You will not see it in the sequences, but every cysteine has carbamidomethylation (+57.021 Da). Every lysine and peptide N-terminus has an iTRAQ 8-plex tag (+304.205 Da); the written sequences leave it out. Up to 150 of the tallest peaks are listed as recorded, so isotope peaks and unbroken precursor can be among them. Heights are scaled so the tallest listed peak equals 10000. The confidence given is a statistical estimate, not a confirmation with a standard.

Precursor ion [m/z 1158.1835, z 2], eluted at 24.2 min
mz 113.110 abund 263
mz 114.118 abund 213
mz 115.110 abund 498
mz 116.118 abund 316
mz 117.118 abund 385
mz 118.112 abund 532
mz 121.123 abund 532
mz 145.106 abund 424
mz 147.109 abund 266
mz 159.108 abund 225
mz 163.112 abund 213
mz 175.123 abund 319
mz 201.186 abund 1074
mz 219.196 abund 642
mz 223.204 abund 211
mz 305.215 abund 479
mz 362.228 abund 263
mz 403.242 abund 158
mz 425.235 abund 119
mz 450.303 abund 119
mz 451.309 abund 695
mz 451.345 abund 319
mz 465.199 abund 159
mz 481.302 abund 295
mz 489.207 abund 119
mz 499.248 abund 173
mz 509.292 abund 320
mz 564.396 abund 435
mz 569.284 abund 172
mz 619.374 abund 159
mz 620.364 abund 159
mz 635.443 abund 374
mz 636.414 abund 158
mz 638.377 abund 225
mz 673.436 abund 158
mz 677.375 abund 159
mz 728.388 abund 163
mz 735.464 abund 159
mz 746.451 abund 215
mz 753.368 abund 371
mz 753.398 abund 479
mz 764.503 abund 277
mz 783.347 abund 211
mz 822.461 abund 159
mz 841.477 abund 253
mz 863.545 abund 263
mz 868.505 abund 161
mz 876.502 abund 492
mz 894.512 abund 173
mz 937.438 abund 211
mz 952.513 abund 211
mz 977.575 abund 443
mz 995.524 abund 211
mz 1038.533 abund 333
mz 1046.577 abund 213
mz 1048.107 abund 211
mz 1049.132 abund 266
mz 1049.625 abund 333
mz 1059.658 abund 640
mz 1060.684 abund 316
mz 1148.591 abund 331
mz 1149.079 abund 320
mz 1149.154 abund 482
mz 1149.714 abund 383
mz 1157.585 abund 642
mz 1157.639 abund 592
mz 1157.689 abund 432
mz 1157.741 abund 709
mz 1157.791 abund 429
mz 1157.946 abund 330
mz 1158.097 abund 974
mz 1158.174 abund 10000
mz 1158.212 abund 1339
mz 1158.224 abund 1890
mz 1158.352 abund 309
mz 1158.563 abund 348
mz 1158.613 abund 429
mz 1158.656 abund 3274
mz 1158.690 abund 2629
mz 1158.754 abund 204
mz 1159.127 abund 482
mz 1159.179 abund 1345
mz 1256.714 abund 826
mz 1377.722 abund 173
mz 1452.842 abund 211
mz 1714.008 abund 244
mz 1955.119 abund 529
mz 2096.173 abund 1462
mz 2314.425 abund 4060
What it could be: {"GFEDAKPVVEALK": 0.99}
Theoretical neutral mass: 2314.3665 Da | Bond coverage: 10 of 12 | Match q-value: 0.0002 | Residues the ladder does not order: E3-D4, A5-K6
Peak annotations:
tag reporter 113.110
tag reporter 114.118
tag reporter 115.110
tag reporter 116.118
tag reporter 117.118
tag reporter 118.112
intact tag 305.215
b1 362.228
int PVVE 425.235
y1 451.309
a2 481.302
b2 509.292
y2 564.396
int DAK 619.374
b6-NH3²⁺ 620.364
y3 635.443
b7²⁺ 677.375
y4-H2O 746.451
b4 753.368
y4 764.503
y5 863.545
b11²⁺ 876.502
y12²⁺ 977.575
y7 1059.658
p-H2O²⁺ 1149.154
p-NH3²⁺ 1149.714
p²⁺ 1158.174
b6 1256.714
b8 1452.842

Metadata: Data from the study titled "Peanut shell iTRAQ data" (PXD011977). The origin of the sample is Arachis hypogaea. Experimental condition: run type: fraction series; material: shell; extract: high-pH reversed-phase peptide fraction; itraq channels: mixed treatment conditions. enzyme=trypsin. The instrument used was TripleTOF 5600.